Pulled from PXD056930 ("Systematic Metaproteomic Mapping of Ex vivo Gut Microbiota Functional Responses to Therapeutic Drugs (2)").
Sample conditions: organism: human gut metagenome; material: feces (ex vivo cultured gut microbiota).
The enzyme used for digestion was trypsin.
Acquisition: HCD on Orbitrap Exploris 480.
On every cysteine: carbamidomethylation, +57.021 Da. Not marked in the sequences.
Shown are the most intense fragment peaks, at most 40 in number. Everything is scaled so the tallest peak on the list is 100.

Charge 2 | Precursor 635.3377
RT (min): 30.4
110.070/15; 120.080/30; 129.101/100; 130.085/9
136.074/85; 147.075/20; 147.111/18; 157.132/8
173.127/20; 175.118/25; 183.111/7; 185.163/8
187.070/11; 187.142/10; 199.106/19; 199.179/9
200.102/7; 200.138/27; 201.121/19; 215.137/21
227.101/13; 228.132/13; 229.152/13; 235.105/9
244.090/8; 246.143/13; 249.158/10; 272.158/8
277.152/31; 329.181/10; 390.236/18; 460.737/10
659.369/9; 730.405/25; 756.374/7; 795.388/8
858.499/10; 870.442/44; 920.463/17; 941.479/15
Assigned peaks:
- y1, 175.118
- y7, 870.442
- y8, 941.479
- b2, 201.121
- b3, 329.181
- b2-H2O, 183.111
- a2, 173.127
Sequence: SLQAPCPDIIR
Conf.: favoured
Runners-up: nothing close
Measured neutral mass: 1268.661 Da